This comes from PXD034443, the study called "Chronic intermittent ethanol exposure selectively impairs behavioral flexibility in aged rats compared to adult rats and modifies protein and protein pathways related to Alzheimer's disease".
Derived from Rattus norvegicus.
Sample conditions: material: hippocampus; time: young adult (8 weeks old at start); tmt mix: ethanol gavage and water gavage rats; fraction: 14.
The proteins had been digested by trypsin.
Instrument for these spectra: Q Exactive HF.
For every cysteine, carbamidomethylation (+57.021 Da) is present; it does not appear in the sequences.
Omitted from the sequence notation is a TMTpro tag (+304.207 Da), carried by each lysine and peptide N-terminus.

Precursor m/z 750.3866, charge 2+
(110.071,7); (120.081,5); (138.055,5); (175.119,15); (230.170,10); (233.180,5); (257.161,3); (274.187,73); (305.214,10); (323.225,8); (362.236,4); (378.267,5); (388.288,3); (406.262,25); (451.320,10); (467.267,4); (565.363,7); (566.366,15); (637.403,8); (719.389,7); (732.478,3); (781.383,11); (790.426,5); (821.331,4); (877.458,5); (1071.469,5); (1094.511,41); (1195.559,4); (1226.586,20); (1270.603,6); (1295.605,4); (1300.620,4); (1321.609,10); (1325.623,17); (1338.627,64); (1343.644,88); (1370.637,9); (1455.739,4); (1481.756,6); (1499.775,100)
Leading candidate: TPSEASFSDVR
Estimated confidence: confident
Also possible: nothing close
Calculated monoisotopic mass: 1498.7588 Da | Mass error: -0.1 ppm | Residues whose order the peaks leave open: P2-E4, F7-D9
Peaks accounted for: 120.081 imm. F, 175.119 y1, 257.161 y2-NH3, 274.187 y2, 305.214 intact tag, 378.267 a1, 406.262 b1, 719.389 b4, 781.383 y7, 790.426 b5, 877.458 b6, 1094.511 y10, 1226.586 b9, 1499.775 precursor